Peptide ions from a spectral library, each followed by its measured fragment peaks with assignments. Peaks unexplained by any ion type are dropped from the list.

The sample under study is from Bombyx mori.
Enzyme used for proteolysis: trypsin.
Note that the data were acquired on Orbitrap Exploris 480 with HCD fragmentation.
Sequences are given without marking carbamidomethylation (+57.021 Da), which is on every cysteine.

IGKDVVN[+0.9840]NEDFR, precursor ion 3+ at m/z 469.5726
158.094 | 6 = y1-17
171.115 | 3 = b2
175.120 | 28 = y1
186.125 | 19 = internal GK
187.109 | 5 = internal DV-28
199.109 | 5 = b4-17^2
215.105 | 6 = internal DV
230.080 | 3 = internal N[+0.9840]N
244.130 | 4 = internal KD
299.211 | 2 = b3
301.154 | 16 = internal GKD
305.163 | 7 = y2-17
322.190 | 100 = y2
343.202 | 4 = internal KDV
355.192 | 3 = b7-18^2
396.228 | 4 = b4-18
400.221 | 16 = internal GKDV
414.234 | 10 = b4
437.216 | 23 = y3
485.312 | 8 = a5
513.309 | 17 = b5
548.253 | 7 = y4-18
566.262 | 17 = y4
612.379 | 4 = b6
663.276 | 5 = y5-17
680.304 | 24 = y5
727.401 | 3 = b7
778.303 | 11 = y6-17
795.332 | 30 = y6
824.421 | 3 = b8-17
894.415 | 13 = y7
976.447 | 2 = y8-17
993.477 | 4 = y8
1091.474 | 5 = y9-17
1108.499 | 9 = y9
Confidence: 99%